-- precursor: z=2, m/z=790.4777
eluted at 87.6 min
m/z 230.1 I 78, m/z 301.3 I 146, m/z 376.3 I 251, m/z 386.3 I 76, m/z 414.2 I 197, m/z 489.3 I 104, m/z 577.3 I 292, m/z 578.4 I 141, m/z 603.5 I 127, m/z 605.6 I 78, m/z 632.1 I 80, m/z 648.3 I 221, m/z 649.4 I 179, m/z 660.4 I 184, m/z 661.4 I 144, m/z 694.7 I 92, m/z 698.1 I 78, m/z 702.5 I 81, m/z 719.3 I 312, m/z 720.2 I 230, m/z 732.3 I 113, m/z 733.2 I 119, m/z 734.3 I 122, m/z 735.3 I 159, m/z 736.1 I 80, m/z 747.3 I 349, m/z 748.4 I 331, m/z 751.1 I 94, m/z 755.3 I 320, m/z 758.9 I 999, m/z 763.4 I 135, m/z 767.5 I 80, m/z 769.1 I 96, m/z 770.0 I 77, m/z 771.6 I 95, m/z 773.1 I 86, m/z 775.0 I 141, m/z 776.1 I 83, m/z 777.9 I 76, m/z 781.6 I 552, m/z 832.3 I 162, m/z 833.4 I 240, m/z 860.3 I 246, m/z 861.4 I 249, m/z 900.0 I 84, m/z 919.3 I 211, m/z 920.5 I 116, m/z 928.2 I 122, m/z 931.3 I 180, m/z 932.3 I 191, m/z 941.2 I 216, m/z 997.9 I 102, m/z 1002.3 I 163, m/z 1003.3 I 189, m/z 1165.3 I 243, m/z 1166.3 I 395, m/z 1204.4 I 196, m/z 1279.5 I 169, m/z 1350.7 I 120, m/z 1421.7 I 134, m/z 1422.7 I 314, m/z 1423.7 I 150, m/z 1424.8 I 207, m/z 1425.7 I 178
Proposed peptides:
#1 (+229.16)-AIYAALSGN(+0.98)LK(+229.16) [35%]
#2 anything else [65%]
Observed mass: 1578.941 Da
Fragment annotation:
ion	m/z
b1	301.3
y1	376.3
a2	386.3
b2	414.2
y2	489.3
b3	577.3
b3 iso1	578.4
b4	648.3
b5	719.3
precursor-18^2	781.6
b6	832.3
y6	861.4
b7	919.3
b7 iso1	920.5
y7	932.3
y8	1003.3
y9	1166.3
b10	1204.4
y10	1279.5

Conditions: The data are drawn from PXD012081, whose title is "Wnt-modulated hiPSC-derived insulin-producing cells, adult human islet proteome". The sample was sourced from Homo sapiens. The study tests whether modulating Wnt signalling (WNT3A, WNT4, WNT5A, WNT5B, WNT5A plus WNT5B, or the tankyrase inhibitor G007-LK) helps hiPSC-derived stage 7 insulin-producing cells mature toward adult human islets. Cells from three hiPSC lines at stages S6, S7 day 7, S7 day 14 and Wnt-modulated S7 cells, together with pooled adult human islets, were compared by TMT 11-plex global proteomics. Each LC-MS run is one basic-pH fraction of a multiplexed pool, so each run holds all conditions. The sample: run type: fraction series; material: hiPSC-derived pancreatic endocrine cells and adult pancreatic islets (mixed in TMT pool); extract: basic pH reversed-phase peptide fraction. Digestion protease: trypsin. Fragment spectra were generated by CID and measured on Orbitrap Fusion. Fragment tolerance: 0.5 m/z.